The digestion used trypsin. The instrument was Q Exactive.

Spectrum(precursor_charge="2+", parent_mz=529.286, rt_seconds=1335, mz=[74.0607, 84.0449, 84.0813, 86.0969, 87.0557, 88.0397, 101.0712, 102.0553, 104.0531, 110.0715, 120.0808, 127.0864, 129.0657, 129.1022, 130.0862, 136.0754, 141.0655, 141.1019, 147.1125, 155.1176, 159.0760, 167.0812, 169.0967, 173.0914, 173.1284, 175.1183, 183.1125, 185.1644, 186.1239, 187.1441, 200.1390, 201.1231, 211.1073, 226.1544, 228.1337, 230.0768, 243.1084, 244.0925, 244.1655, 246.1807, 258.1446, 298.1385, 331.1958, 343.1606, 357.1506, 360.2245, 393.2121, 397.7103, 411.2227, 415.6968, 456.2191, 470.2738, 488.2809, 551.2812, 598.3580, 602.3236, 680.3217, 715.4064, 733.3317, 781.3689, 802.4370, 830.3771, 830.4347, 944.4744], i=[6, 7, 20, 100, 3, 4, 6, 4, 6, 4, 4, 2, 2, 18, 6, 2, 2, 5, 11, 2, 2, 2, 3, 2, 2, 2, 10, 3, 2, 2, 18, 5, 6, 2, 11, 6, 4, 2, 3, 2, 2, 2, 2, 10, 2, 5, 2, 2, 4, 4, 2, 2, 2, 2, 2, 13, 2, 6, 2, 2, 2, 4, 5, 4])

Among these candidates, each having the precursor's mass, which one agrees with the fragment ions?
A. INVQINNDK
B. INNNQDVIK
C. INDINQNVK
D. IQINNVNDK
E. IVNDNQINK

C

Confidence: near certain, 99%
Interpreted peaks:
147.1125  y1
246.1807  y2
360.2245  y3
488.2809  y4
602.3236  y5
715.4064  y6
830.4347  y7
944.4744  y8
228.1337  b2
343.1606  b3
129.1022  y1-H2O
130.0862  y1-NH3
470.2738  y4-H2O
211.1073  b2-NH3
200.1390  a2
230.0768  int(ND)
243.1084  int(NQ)
357.1506  int(NQN)
456.2191  int(NQNV)
84.0449  Imm-Q-NH3
84.0813  Imm-K-NH3
86.0969  Imm-L/I
87.0557  Imm-N
88.0397  Imm-D
101.0712  Imm-Q